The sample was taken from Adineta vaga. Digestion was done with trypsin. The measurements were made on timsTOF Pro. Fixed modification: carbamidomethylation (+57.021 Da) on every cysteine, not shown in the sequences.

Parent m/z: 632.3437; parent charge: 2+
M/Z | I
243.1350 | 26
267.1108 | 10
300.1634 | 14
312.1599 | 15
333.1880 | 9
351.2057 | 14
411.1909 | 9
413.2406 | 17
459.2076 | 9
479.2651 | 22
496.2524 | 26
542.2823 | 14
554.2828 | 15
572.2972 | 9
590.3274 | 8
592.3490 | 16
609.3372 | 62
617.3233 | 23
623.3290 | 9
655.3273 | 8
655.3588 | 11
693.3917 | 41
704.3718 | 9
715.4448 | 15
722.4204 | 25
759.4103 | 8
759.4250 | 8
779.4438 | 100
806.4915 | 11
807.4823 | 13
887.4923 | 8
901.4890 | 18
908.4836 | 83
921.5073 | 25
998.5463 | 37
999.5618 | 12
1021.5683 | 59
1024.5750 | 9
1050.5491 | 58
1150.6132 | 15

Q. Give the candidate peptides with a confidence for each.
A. IEIEGIIYASR (high, 90%)

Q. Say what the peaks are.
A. y7 = 779.4438, y8 = 908.4836, y5 = 609.3372, y9 = 1021.5683, y4 = 496.2524, b2 = 243.1350, y6 = 722.4204, internal IEGI = 413.2406, y10 = 1150.6132, b5 = 542.2823, y3 = 333.1880
Likely also present: TIEDLTIQFGK [z=2] - y3 = 351.2057, b4 = 459.2076, y4 = 479.2651, b5 = 572.2972, y5 = 592.3490, y6 = 693.3917, y8 = 921.5073, y9 = 1050.5491